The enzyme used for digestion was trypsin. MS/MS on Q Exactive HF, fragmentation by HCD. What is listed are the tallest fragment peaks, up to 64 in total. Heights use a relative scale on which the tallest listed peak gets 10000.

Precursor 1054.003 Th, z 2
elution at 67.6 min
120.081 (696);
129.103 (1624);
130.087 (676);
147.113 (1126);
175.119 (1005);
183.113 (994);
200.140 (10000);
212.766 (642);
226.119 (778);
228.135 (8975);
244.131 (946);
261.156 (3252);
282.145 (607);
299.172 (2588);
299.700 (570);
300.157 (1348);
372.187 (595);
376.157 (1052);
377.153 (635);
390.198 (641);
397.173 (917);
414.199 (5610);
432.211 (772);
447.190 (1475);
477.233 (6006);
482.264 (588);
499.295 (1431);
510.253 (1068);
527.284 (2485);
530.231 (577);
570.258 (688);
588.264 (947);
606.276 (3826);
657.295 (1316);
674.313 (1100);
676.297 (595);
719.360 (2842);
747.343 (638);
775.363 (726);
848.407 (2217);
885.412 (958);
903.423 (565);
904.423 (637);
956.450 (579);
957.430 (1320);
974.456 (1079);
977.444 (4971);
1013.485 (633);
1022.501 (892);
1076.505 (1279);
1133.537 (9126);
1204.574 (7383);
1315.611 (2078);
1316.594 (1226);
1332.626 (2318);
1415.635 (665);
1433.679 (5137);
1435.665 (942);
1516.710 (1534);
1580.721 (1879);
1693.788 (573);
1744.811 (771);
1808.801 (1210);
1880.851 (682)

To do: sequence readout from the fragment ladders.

The neutral mass is 2105.991 Da for the 2+ precursor at m/z 1054.003.

With water plus a proton (19.018) as the starting point, the y ladder from the C-terminus reads:
y1 147.113: +128.095 = K
y2 261.156: +114.043 = N
y3 390.198: +129.042 = E
y4 477.233: +87.035 = S
y5 606.276: +129.043 = E
y6 719.360: +113.084 = L/I
y7 848.407: +129.047 = E
y8 977.444: +129.037 = E
y9 1076.505: +99.061 = V
y10 1133.537: +57.032 = G
y11 1204.574: +71.037 = A
y12 1332.626: +128.052 = Q
y13 1433.679: +101.053 = T
y14 1580.721: +147.042 = M(+15.99)
y15 1693.788: +113.067 = L/I
y16 1808.801: +115.013 = D
Whole peptide (MH+) minus the last y ion: 298.20 = residues left unassigned

b-ion series, N-terminus onward, starting at 1.007 (a proton):
b2 228.135: +227.128 = a mass that would fit A + R, or L/I + N, or Q + V
b3 299.172: +71.037 = A
b4 414.199: +115.027 = D
b5 527.284: +113.085 = L/I
b6 674.313: +147.029 = M(+15.99)
b7 775.363: +101.050 = T
b8 903.423: +128.060 = Q
b9 974.456: +71.033 = A

Partial sequence: <gap 227.128>ADLM(ox)TQAGVEELESENK. L is written for L/I.

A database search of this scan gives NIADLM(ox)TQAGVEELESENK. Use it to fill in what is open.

227.128 Da is NI, whose residues add up to 227.127.
Peptide mass: 2105.979 Da (calculated).

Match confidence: 99%
Marked peaks:
200.140,a2
1133.537,y10
228.135,b2
1204.574,y11
477.233,y4
414.199,b4
1433.679,y13
977.444,y8
606.276,y5
261.156,y2
719.360,y6
299.172,b3
527.284,b5
1332.626,y12
848.407,y7
1315.611,y12-NH3
1580.721,y14
129.103,y1-H2O
1516.710,y14-CH4SO
447.190,internal ADLM(ox)
300.157,internal IAD
957.430,b9-NH3
657.295,b6-NH3
1076.505,y9
1808.801,y16
147.113,y1
674.313,b6
974.456,b9
510.253,b5-NH3
376.157,internal DLM(ox)
885.412,b8-H2O
588.264,y5-H2O
244.131,y2-NH3
397.173,b4-NH3
775.363,b7
130.087,y1-NH3
390.198,y3
904.423,b8 13C
377.153,internal M(ox)TQ
1013.485,b10-H2O
282.145,b3-NH3
372.187,y3-H2O
956.450,b9-H2O
1693.788,y15
903.423,b8